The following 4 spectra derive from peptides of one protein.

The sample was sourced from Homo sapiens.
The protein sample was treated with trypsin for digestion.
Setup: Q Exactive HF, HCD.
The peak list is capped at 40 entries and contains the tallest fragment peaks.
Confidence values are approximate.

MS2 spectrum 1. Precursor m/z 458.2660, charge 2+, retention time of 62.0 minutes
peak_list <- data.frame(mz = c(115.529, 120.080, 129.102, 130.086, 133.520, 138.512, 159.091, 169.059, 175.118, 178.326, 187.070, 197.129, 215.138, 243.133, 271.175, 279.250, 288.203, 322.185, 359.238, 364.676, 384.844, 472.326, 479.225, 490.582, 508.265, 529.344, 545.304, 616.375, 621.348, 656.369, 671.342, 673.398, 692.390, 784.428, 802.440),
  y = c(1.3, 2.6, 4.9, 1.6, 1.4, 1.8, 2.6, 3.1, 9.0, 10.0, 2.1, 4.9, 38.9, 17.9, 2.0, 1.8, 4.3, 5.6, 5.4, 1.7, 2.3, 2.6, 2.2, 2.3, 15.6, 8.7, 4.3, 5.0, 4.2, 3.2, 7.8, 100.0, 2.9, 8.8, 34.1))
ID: LEGSGLALR
Confidence in the match: high
Peak assignments: 169.059 int(EG-H2O), 175.118 y1, 187.070 int(EG), 215.138 a2, 243.133 b2, 271.175 y2-NH3, 288.203 y2, 359.238 y3, 472.326 y4, 529.344 y5, 616.375 y6, 656.369 y7-NH3, 673.398 y7, 784.428 y8-H2O, 802.440 y8

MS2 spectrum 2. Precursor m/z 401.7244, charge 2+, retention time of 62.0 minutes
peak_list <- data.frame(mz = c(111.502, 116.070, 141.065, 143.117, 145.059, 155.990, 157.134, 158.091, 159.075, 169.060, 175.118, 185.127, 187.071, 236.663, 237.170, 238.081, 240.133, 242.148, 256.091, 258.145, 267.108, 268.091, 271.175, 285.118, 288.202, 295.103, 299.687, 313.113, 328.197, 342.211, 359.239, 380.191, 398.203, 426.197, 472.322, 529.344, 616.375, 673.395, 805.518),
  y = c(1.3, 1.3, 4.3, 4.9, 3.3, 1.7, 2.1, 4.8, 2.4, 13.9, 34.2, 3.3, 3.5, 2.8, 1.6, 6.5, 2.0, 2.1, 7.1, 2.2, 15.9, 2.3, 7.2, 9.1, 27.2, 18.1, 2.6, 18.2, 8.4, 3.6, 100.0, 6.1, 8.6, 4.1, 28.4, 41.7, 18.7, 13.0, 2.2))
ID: EGSGLALR
Confidence in the match: high
Peak assignments: 145.059 int(GS), 157.134 int(LA-CO), 158.091 y1-NH3, 159.075 a2, 169.060 b2-H2O, 175.118 y1, 185.127 int(LA), 187.071 b2, 236.663 y4^2, 240.133 int(SGL-H2O), 242.148 int(GLA), 256.091 b3-H2O, 258.145 int(SGL), 271.175 y2-NH3, 288.202 y2, 299.687 y6-H2O^2, 313.113 b4-H2O, 328.197 y7-H2O^2, 342.211 y3-NH3, 359.239 y3, 426.197 b5-H2O, 472.322 y4, 529.344 y5, 616.375 y6, 673.395 y7

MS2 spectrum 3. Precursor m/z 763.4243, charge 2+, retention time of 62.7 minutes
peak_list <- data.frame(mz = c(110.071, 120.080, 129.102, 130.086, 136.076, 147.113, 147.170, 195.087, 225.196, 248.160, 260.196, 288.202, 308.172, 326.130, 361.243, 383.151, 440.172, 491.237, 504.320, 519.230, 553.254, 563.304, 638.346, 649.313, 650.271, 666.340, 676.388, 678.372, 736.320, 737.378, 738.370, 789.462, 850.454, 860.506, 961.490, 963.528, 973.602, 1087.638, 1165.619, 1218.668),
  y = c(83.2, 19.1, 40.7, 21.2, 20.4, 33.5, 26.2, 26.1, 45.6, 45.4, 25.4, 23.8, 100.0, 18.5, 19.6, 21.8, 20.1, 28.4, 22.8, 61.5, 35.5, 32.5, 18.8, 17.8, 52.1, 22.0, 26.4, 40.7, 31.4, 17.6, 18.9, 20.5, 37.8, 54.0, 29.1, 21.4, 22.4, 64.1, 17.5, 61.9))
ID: LGHMNIALLSDLTK
Confidence in the match: high
Peak assignments: 110.071 immonium H, 129.102 y1-H2O, 130.086 y1-NH3, 147.113 y1, 195.087 int(GH), 248.160 y2, 308.172 b3, 326.130 int(GHM), 361.243 y3, 383.151 int(HMN), 440.172 int(GHMN), 553.254 b5, 563.304 y5, 638.346 a6, 649.313 b6-NH3, 666.340 b6, 676.388 y6, 678.372 y12^2, 737.378 b7, 789.462 y7, 850.454 b8, 860.506 y8, 963.528 b9, 973.602 y9, 1087.638 y10, 1165.619 b11, 1218.668 y11

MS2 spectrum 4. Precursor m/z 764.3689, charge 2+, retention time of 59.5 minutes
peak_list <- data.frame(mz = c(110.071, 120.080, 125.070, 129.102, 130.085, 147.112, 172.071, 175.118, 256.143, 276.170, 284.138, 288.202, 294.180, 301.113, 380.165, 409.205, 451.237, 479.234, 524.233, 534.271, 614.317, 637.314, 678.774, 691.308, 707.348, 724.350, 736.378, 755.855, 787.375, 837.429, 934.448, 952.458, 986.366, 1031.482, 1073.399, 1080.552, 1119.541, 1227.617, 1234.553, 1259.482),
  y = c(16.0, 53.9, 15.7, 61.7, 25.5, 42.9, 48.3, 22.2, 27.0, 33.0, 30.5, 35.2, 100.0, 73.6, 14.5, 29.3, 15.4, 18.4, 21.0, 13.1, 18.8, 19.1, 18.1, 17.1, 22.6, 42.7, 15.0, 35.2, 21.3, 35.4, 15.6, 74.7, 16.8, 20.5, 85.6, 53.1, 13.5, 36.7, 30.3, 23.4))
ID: NGEFKDLSLDDFK
Confidence in the match: high
Peak assignments: 120.080 immonium F, 129.102 y1-H2O, 130.085 y1-NH3, 147.112 y1, 172.071 b2, 276.170 y2-H2O, 294.180 y2, 301.113 b3, 409.205 y3, 524.233 y4, 614.317 y10^2, 637.314 y5, 691.308 b6, 707.348 y12^2, 724.350 y6, 755.855 p-NH3^2, 837.429 y7, 934.448 y8-H2O, 952.458 y8, 1080.552 y9, 1119.541 b10, 1227.617 y10, 1234.553 b11

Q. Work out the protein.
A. Thioredoxin-dependent peroxide reductase, mitochondrial (PRDX3, P30048).

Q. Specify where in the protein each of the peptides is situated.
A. NGEFKDLSLDDFK (79-91), LGHMNIALLSDLTK (153-166), LEGSGLALR (176-184), EGSGLALR (177-184).

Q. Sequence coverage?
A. 36/256 residues (14%).